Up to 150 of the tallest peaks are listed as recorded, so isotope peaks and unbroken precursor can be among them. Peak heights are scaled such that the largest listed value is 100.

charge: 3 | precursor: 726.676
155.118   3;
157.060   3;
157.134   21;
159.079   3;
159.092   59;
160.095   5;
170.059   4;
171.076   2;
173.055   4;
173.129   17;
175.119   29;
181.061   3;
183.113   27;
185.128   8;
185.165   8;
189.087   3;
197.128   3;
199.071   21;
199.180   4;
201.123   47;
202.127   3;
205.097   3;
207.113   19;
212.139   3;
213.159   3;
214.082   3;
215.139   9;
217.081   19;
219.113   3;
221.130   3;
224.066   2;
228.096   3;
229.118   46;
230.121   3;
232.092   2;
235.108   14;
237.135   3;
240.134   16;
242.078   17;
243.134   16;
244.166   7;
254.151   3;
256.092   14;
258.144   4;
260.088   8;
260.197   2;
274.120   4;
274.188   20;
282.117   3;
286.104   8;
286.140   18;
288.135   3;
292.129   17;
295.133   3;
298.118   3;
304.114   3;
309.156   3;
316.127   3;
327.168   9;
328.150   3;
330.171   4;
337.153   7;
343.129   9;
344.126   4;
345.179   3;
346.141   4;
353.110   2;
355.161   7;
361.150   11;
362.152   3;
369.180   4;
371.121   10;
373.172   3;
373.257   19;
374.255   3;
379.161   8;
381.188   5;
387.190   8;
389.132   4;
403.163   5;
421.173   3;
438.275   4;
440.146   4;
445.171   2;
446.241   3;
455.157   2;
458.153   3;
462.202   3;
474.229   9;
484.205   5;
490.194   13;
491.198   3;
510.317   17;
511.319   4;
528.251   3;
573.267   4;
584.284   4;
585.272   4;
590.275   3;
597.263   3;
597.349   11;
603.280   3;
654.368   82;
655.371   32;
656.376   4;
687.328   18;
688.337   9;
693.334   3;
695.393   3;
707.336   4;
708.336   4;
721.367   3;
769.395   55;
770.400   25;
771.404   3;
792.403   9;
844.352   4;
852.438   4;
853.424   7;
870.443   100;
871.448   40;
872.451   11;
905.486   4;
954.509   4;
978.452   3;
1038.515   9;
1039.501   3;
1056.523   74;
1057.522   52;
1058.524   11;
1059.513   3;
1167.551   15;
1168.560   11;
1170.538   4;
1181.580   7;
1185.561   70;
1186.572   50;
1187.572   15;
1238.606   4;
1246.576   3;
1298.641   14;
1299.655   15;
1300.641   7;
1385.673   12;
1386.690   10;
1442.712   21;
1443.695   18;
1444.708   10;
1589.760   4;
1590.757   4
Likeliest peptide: LDGSESFGSIEWTDGSHVVR (secure)
Modified residues: none
Elemental formula: C94H140N26O34
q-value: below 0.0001
Order taken from the database: L1-D2, E5-S6
Matched peaks: 159.092 Imm-W; 160.095 Imm-W isotope; 173.055 int DG; 175.119 y1+; 189.087 int SE-CO; 199.071 int SE-H2O; 201.123 a2+; 202.127 a2+ isotope; 205.097 int FG; 207.113 int SF-CO; 215.139 int IE-CO; 217.081 int SE; 229.118 b2+; 230.121 b2+ isotope; 235.108 int SF; 237.135 int HV; 242.078 int DGS-H2O; 243.134 int IE; 258.144 a3+; 260.088 int DGS; 274.120 int SFG-H2O; 274.188 y2+; 282.117 int GSH; 286.104 int SES-H2O; 286.140 b3+; 288.135 int WT; 292.129 int SFG; 298.118 int EW-H2O; 304.114 int SES; 316.127 int EW; 345.179 a4+; 355.161 b4-H2O+; 373.172 b4+; 373.257 y3+; 379.161 int SFGS; 381.188 int GSHV; 387.190 int GSIE; 389.132 int DGSE; 403.163 int WTD; 421.173 int ESFG; 484.205 b5-H2O+; 510.317 y4+; 511.319 y4+ isotope; 584.284 y10-H2O++; 597.349 y5+; 654.368 y6+; 655.371 y6+ isotope; 656.376 y6+ 2nd isotope; 693.334 y12++; 769.395 y7+; 770.400 y7+ isotope; 771.404 y7+ 2nd isotope; 852.438 y8-H2O+; 853.424 y8-NH3+; 870.443 y8+; 871.448 y8+ isotope; 872.451 y8+ 2nd isotope; 1038.515 y9-H2O+; 1039.501 y9-NH3+; 1056.523 y9+; 1057.522 y9+ isotope; 1058.524 y9+ 2nd isotope; 1167.551 y10-H2O+; 1168.560 y10-H2O+ isotope; 1185.561 y10+; 1186.572 y10+ isotope; 1187.572 y10+ 2nd isotope; 1298.641 y11+; 1299.655 y11+ isotope; 1385.673 y12+; 1442.712 y13+; 1589.760 y14+; 1590.757 y14+ isotope
Likely interfering peptide: ALNEQHVLLEGTLLKPNM[+15.9949]VTPGSDSPK (4+, m/z 726.88): 185.128 b2+; 244.166 y2+; 590.275 y6+; 687.328 y7+; 792.403 b7+; 905.486 b8+

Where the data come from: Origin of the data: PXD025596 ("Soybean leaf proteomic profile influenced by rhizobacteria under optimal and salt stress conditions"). The sample comes from Glycine max. Sample details: material: leaf; setting: growth chamber, vermiculite; time: 28 days after planting. Proteolysis: trypsin. Data acquired on Q Exactive HF.